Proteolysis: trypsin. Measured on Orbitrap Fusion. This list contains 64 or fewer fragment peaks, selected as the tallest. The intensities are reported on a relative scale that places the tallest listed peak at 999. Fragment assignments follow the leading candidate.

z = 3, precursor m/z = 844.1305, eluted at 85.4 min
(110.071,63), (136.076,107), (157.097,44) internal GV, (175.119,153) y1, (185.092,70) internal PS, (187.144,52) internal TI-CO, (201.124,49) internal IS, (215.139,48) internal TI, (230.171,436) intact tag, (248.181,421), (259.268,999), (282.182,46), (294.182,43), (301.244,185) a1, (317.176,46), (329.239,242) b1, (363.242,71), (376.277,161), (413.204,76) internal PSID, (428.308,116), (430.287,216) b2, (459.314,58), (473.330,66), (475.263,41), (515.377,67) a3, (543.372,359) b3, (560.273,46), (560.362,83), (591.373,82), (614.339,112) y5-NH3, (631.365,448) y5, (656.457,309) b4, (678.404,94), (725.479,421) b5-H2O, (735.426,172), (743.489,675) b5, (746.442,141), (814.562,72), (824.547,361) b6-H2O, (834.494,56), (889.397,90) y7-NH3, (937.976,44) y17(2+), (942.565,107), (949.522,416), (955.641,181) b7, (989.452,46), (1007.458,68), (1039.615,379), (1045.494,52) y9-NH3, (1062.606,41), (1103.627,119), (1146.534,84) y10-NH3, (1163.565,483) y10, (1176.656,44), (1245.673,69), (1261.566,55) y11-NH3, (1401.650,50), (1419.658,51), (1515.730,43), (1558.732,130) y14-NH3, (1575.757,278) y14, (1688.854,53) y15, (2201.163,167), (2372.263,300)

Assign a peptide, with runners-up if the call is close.
[TMT6plex]-VTIISVIPSIDTGVC[Carbamidomethyl]DAQTRR
P(correct): 99%

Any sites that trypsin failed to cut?
1 in total, after R20.

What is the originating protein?
Thiol peroxidase (tpx, P80864), residues 46 to 66.